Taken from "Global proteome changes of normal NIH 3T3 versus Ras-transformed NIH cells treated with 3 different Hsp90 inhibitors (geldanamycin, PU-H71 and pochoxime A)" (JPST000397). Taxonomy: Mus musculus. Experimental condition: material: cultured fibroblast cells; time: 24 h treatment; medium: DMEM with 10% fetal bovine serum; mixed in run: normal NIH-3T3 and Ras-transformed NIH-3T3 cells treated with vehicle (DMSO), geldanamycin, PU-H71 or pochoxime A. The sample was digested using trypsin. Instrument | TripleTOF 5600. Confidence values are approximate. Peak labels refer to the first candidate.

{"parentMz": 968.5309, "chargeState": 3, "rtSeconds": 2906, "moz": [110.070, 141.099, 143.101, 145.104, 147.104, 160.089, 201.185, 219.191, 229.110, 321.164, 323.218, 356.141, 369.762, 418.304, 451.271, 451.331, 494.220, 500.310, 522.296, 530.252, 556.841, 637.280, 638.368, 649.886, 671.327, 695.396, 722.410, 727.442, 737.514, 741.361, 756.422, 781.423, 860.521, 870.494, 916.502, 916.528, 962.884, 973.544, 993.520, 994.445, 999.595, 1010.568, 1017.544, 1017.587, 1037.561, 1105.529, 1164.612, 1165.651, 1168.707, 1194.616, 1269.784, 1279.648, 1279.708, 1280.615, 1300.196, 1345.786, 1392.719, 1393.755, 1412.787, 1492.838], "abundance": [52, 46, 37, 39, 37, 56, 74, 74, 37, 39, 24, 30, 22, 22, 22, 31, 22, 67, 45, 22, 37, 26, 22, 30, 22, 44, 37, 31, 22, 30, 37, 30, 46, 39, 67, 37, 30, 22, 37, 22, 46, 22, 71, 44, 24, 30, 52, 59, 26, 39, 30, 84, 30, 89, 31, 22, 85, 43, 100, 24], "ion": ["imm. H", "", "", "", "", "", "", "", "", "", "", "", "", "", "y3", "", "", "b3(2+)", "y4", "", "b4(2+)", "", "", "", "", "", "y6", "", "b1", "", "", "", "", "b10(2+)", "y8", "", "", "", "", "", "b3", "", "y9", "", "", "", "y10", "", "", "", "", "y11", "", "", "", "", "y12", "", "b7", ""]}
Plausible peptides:
1. [iTRAQ8plex]-K[iTRAQ8plex]FDLGQDVIDFTGHSLALYR: very strong, 99%
Modifications: an iTRAQ 8-plex tag on the N-terminus and an iTRAQ 8-plex tag on K1
Formula: C119[13C]14H207N33[15N]2O37
Precursor mass error: -3.2 ppm
Backbone bonds with an ion: 12 of 19
Measured neutral mass: 2902.571 Da
Order not fixed by the main ion series: F2-D3, G5-D7, G13-H14, S15-L16, L18-R20